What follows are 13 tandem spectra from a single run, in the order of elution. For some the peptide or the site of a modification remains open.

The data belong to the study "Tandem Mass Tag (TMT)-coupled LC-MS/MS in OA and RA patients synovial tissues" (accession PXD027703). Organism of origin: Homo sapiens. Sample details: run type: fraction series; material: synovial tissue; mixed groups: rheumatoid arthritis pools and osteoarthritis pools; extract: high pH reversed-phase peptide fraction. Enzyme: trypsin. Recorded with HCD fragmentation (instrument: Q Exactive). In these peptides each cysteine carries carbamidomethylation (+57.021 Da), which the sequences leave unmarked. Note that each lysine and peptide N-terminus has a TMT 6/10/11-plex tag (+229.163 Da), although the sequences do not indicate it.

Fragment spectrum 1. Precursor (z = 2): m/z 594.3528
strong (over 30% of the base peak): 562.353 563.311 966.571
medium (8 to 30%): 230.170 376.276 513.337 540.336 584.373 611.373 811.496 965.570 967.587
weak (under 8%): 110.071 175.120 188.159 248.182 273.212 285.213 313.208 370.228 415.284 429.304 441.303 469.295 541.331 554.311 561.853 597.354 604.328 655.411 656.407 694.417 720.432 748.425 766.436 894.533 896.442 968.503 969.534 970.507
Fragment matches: immonium H = 110.071; cleaved tag = 230.170; b2-64 = 370.228; y1 = 376.276; b3-64 = 469.295; y2 = 513.337; b4-64 = 540.336; parent-64^2 = 562.353; y3 = 584.373; b4 = 604.328; b5-64 = 611.373; y4 = 655.411; y6 = 811.496
Proposed sequence: M[Oxidation]GVAAHK (confidence 90%)
Molecular formula: C46[13C]8H92N12[15N]2O13S
Monoisotopic mass: 1186.6898 Da
Intensity explained: 55%

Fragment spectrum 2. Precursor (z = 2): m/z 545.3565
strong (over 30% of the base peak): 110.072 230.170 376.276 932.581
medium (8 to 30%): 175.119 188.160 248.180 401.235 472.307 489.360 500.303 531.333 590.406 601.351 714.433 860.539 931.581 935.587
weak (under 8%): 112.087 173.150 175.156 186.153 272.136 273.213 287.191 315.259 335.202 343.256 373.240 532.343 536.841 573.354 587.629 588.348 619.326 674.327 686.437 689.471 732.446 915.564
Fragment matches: cleaved tag = 230.170; a1 = 315.259; b1 = 343.256; y1 = 376.276; parent-17^2 = 536.841; a6 = 686.437; b6 = 714.433
Proposed sequence: LASGGVK (confidence 80%)

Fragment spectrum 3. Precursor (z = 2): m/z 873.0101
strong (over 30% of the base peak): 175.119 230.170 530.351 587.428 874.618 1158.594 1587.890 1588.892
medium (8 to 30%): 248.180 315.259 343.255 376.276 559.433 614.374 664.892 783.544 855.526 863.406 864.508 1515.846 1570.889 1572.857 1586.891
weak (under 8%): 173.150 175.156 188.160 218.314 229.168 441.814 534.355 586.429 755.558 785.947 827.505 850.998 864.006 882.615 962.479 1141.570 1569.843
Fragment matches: y1 = 175.119; cleaved tag = 230.170; b6^2 = 534.355; a1 = 559.433; b1 = 587.428; b7^2 = 614.374; b8^2 = 664.892; a3 = 755.558; b3 = 783.544; b10^2 = 785.947; y7 = 863.406; parent-18^2 = 864.006; parent-17^2 = 864.508; b4 = 882.615; y8 = 962.479; y10-17 = 1141.570; y10 = 1158.594; b10 = 1570.889
Proposed sequence: KPVVGQCTIER (confidence 99%)
Molecular formula: C70[13C]8H135N19[15N]2O21S
Monoisotopic mass: 1744.0071 Da
Intensity explained: 53%

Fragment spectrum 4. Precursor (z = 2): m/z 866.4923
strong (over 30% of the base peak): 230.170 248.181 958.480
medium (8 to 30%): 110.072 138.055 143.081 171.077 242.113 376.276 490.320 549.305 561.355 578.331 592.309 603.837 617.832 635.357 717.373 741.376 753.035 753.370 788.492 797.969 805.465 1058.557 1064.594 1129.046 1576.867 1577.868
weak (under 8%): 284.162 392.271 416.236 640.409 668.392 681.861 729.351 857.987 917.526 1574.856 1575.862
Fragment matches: immonium H = 110.072; cleaved tag = 230.170; y1 = 376.276; y2 = 490.320; y3 = 561.355; b4 = 668.392; y5 = 788.492; parent-17^2 = 857.987; y6 = 917.526; b7 = 1058.557; y7 = 1064.594
Proposed sequence: HSTIFENLANK (confidence 99%)
Molecular formula: C72[13C]8H128N18[15N]2O22
Monoisotopic mass: 1730.9721 Da
Intensity explained: 30%

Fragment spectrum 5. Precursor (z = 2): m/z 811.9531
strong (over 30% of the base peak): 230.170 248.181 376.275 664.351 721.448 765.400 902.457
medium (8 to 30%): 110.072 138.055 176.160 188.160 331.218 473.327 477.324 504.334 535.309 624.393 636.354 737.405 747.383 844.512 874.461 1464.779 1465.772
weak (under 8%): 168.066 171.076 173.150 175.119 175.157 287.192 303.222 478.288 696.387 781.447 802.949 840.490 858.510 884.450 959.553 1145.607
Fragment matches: immonium H = 110.072; cleaved tag = 230.170; a1 = 303.222; b1 = 331.218; y1 = 376.275; y2 = 477.324; b2 = 478.288; b3 = 535.309; y3 = 624.393; a4 = 636.354; b4 = 664.351; y4 = 721.448; a5 = 737.405; b5-18 = 747.383; b5 = 765.400; parent-18^2 = 802.949; y5-18 = 840.490; y5 = 858.510; a6 = 874.461; b6-18 = 884.450; b6 = 902.457; y6 = 959.553; y8 = 1145.607
Proposed sequence: TFGETHPFTK (confidence 99%)
Molecular formula: C70[13C]8H117N15[15N]2O20
Monoisotopic mass: 1621.8870 Da
Intensity explained: 72%

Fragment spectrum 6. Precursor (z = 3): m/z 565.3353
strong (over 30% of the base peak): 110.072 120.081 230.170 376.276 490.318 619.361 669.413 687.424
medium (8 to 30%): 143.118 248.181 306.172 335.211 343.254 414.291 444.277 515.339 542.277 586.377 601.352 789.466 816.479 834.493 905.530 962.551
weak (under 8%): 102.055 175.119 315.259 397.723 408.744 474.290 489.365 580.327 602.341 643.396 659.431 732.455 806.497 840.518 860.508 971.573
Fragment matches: immonium E = 102.055; immonium F = 120.081; cleaved tag = 230.170; a1 = 315.259; b1 = 343.254; y1 = 376.276; b2 = 414.291; y2 = 490.318; b3 = 515.339; b4 = 586.377; y3-18 = 601.352; y3-17 = 602.341; y3 = 619.361; a5 = 659.431; b5-18 = 669.413; b5 = 687.424; y5 = 789.466; a6 = 806.497; b6-18 = 816.479; b6 = 834.493; y6 = 860.508; b7 = 905.530; b8 = 962.551
Proposed sequence: LATATFAGIENK (confidence 99%)
Molecular formula: C71[13C]8H130N16[15N]2O22
Monoisotopic mass: 1692.9816 Da
Intensity explained: 78%

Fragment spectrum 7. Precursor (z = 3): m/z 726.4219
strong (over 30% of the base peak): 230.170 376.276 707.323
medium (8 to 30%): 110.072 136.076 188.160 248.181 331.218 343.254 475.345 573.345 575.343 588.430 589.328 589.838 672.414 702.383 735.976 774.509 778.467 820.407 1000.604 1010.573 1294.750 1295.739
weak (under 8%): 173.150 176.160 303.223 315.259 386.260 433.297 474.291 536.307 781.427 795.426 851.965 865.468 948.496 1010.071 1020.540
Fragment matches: cleaved tag = 230.170; a1 = 303.223; b1 = 331.218; y1 = 376.276; y2 = 475.345; y3 = 588.430; b8^2 = 702.383; b4 = 707.323; y8^2 = 735.976; y4 = 774.509; b9^2 = 795.426; b5 = 820.407; b10^2 = 851.965; y6 = 1000.604
Proposed sequence: TCTDIKPEWLVK (confidence 90%)
Molecular formula: C91[13C]12H168N19[15N]3O26S
Monoisotopic mass: 2176.2534 Da
Intensity explained: 53%

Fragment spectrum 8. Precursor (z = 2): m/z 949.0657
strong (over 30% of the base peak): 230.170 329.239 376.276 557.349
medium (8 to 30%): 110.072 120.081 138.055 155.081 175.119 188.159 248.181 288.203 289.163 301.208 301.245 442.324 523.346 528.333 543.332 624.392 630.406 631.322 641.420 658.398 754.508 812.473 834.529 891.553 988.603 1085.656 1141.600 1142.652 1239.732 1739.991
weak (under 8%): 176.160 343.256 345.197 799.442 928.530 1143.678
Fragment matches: immonium F = 120.081; int PG = 155.081; cleaved tag = 230.170; a1 = 301.245; b1 = 329.239; y1 = 376.276; b2 = 442.324; y2 = 523.346; y8^2 = 543.332; b3 = 557.349; y3 = 624.392; a4 = 630.406; b4 = 658.398; b6 = 812.473; y5 = 834.529; y6 = 891.553; y7 = 988.603; y8 = 1085.656; b10-18 = 1142.652; y10 = 1239.732
Proposed sequence: VLDTPGPPGPITFK (confidence 99%)
Molecular formula: C84[13C]8H147N17[15N]2O23
Monoisotopic mass: 1896.1126 Da
Intensity explained: 66%

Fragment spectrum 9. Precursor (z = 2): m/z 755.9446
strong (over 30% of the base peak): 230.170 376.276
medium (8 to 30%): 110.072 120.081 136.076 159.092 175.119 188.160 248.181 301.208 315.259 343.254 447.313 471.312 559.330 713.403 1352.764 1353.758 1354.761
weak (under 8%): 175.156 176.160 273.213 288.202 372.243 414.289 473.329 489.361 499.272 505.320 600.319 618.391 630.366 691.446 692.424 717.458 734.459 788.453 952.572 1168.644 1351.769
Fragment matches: immonium F = 120.081; cleaved tag = 230.170; a1 = 315.259; b1 = 343.254; y1 = 376.276; y2 = 447.313; b3 = 559.330; b4 = 630.366; y5 = 734.459; y7 = 952.572; y9 = 1168.644
Proposed sequence: ITDAFSSLAK (confidence 90%)
Molecular formula: C63[13C]8H117N13[15N]2O20
Monoisotopic mass: 1509.8808 Da
Intensity explained: 47%

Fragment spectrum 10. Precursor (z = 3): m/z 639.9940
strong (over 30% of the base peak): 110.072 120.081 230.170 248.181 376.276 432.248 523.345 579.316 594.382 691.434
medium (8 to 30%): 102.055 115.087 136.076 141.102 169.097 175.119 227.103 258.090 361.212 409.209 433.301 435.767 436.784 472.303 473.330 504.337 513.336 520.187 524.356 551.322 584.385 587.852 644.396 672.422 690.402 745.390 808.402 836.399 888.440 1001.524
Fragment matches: immonium E = 102.055; immonium F = 120.081; int PA-28 = 141.102; int PA = 169.097; int EP = 227.103; cleaved tag = 230.170; int PC = 258.090; b1 = 361.212; y1 = 376.276; b2 = 432.248; int PCFD = 520.187; y2 = 523.345; a3 = 551.322; b3 = 579.316; y3 = 594.382; y4 = 691.434; a5 = 808.402; b5 = 836.399
Proposed sequence: MAFPCFDEPAFK (confidence 99%)
Molecular formula: C84[13C]8H134N16[15N]2O22S2
Monoisotopic mass: 1916.9571 Da
Intensity explained: 63%

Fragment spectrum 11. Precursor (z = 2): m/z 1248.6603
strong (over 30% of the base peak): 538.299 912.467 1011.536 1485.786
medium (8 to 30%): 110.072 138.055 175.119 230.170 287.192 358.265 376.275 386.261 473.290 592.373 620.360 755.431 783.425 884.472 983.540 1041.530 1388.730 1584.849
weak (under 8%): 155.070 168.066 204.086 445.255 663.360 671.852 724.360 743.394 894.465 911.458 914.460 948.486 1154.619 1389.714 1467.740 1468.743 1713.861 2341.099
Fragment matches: immonium H = 110.072; y1 = 175.119; cleaved tag = 230.170; b1 = 287.192; a2 = 358.265; b2 = 386.261; int PPHL = 445.255; b3 = 473.290; y4 = 538.299; b4 = 620.360; int PPHLFA = 663.360; b10^2 = 671.852; y6 = 724.360; y13^2 = 743.394; a5 = 755.431; b5 = 783.425; a6 = 884.472; y8 = 894.465; b6 = 912.467; a7 = 983.540; b7 = 1011.536; y9 = 1041.530; y10 = 1154.619; y12 = 1388.730; y13-17 = 1468.743; y13 = 1485.786; y14 = 1584.849
Proposed sequence: GVSFYEVPPHLFAVADTVYR (confidence 99%)
Molecular formula: C116[13C]4H175N26[15N]O31
Monoisotopic mass: 2495.3052 Da
Intensity explained: 84%

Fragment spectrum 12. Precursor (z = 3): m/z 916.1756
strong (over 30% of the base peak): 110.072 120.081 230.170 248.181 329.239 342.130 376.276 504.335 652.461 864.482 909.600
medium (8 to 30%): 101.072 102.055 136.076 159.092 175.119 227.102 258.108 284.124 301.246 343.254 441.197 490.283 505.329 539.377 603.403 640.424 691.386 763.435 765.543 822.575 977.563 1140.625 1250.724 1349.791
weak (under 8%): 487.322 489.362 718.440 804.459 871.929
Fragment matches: immonium Q = 101.072; immonium E = 102.055; immonium Y = 136.076; int PE = 227.102; cleaved tag = 230.170; int QE = 258.108; a1 = 301.246; b1 = 329.239; int PED = 342.130; y1 = 376.276; int PEDV = 441.197; y2 = 504.335; b3 = 539.377; y3 = 603.403; b4 = 652.461; y4 = 763.435; b5 = 765.543; y5 = 864.482; b7 = 909.600; y6 = 977.563; y7 = 1140.625; b10 = 1250.724; b11 = 1349.791
Proposed sequence: VPLILGSPEDVQEYLTCVQK (confidence 99%)
Molecular formula: C118[13C]8H206N26[15N]2O37S
Monoisotopic mass: 2745.5028 Da
Intensity explained: 68%

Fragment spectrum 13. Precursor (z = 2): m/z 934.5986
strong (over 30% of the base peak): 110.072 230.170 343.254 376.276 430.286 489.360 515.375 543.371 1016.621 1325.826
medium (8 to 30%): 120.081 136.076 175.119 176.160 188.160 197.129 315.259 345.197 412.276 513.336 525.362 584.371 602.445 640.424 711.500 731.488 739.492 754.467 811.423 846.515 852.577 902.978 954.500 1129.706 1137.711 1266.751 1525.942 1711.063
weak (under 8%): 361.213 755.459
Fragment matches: int PV = 197.129; cleaved tag = 230.170; a1 = 315.259; b1 = 343.254; y1 = 376.276; b2-18 = 412.276; b2 = 430.286; y2 = 489.360; a3 = 515.375; b3-18 = 525.362; b3 = 543.371; y3 = 602.445; b4 = 640.424; a5 = 711.500; y4 = 731.488; b5 = 739.492; y12-18^2 = 754.467; y5 = 846.515; b6 = 852.577; y7 = 1016.621; y8 = 1129.706; b9 = 1137.711; b10 = 1266.751; y10 = 1325.826; y12 = 1525.942
Proposed sequence: ISLPVIGLDEILK (confidence 99%)
Molecular formula: C82[13C]8H156N16[15N]2O23
Monoisotopic mass: 1867.1800 Da
Intensity explained: 79%